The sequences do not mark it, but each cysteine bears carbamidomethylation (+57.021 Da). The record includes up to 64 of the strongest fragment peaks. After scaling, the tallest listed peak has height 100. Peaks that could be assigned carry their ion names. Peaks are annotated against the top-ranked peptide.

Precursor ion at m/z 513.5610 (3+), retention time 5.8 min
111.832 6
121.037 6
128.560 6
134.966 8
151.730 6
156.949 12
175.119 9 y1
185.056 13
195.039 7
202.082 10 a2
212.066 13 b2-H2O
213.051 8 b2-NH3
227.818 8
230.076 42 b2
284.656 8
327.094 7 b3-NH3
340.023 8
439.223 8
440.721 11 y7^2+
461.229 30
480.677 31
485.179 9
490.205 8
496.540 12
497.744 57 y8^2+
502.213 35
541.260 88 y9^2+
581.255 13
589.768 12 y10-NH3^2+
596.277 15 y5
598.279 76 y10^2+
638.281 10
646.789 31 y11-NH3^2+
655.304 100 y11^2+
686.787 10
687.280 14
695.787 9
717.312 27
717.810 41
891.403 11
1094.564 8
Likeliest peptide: DNNNSNNR[Methyl]GSYNR, probability 0.99
Molecular formula: C58H91N25O25 | Calculated monoisotopic mass: 1537.6618 Da | Explained intensity: 57% | Protein: Heterogeneous nuclear ribonucleoprotein U-like protein 1 (HNRNPUL1, Q9BUJ2) | Taxon: Homo sapiens | Residues the ladder does not order: D1-N2, N7-R8, G9-N12

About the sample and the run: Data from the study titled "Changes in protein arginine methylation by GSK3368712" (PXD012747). This one is from Homo sapiens. For digestion, trypsin was used. Acquired with HCD fragmentation.